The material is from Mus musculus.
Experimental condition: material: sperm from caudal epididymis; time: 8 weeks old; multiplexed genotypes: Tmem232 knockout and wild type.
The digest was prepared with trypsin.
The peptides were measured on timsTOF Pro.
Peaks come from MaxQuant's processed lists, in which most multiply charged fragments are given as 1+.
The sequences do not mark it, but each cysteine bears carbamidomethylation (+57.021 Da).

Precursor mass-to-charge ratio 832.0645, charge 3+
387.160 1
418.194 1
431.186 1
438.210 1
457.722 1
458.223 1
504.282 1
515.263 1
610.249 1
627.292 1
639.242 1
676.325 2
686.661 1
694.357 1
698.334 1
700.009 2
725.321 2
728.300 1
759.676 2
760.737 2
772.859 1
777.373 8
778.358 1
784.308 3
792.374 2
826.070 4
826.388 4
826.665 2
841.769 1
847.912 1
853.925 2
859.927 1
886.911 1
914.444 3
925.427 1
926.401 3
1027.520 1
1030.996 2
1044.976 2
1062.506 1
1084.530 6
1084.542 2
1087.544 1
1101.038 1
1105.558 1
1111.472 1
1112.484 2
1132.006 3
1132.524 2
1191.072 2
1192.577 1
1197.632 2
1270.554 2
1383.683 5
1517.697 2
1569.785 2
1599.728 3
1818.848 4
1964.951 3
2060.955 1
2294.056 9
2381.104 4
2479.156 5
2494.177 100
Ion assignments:
y6+ 676.325
y7+ +T 777.373
y8+ +H 914.444
y8++ 457.722
y9+ +L 1027.520
y10+ +G 1084.542
y11+ +I 1197.632
y12+ +W 1383.683
y13+ +W 1569.785
y14++ +H 853.925
y19+ 2294.056
y20+ +S 2381.104
y20++ 1191.072
b9+ 1111.472
b15+ 1818.848
b17+ +LE 2060.955
b17++ 1030.996
b19++ +SD 1132.006
b12-H2O++ 725.321
prec-H2O+++ 826.070
prec-NH3+++ 826.388
prec+ 2494.177
Potential peptides:
1) LSSDQEQHWWIGLHTLESDGR (confident, 99%)
PTMs: none | Chemical formula: C109H160N32O36 | Calculated monoisotopic mass: 2493.1673 Da | Precursor error: +1.8 ppm | Intensity explained: 69% | Bonds covered: 13 of 20 | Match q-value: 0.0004 | Protein match: C-type mannose receptor 2 (Mrc2, Q64449) | Residues: 878-898 | Organism: Mus musculus | Observed mass: 2493.172 Da